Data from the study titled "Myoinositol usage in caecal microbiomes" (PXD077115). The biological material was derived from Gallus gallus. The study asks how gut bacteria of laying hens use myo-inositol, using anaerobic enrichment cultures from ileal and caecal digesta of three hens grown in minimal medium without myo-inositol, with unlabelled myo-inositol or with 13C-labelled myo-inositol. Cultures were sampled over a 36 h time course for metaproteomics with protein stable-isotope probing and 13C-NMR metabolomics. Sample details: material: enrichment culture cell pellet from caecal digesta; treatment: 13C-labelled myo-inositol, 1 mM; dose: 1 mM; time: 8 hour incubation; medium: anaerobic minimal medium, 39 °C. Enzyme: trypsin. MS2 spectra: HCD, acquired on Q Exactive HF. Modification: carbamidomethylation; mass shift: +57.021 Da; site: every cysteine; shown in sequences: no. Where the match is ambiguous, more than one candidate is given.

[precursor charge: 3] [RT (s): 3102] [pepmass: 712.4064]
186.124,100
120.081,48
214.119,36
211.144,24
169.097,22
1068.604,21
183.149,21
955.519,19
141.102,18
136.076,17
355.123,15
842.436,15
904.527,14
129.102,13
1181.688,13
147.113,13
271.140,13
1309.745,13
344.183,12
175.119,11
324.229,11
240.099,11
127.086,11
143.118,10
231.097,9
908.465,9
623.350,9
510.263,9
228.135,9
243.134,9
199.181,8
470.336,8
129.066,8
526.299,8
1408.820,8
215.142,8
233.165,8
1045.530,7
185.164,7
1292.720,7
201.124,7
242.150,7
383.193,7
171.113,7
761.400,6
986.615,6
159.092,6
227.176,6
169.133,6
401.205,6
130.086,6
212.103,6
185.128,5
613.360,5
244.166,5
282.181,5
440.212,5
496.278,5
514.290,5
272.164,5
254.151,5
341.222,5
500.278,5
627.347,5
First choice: NVGLTELVQIIINTTHLEK
Assignment confidence: 0.99
PTMs: none
Calculated mass: 2134.1998 Da
Error: -1.1 ppm
Bond coverage: 11 of 18
From protein: Exocyst complex component (EXOC6B, A0A8V0Z5R1)
Position in protein: 569-587
Organism: Gallus gallus
Order taken from the database: N1-V2, L4-L7, N13-T14, H16-E18
Peak assignments:
  147.113 y1
  526.299 y4
  627.347 y5
  842.436 y7
  955.519 y8
  1068.604 y9
  1181.688 y10
  1309.745 y11
  1408.820 y12
  214.119 b2
  271.140 b3
  129.102 y1-H2O
  130.086 y1-NH3
  1292.720 y11-NH3
  186.124 a2
  344.183 int. LTE
  401.205 int. GLTE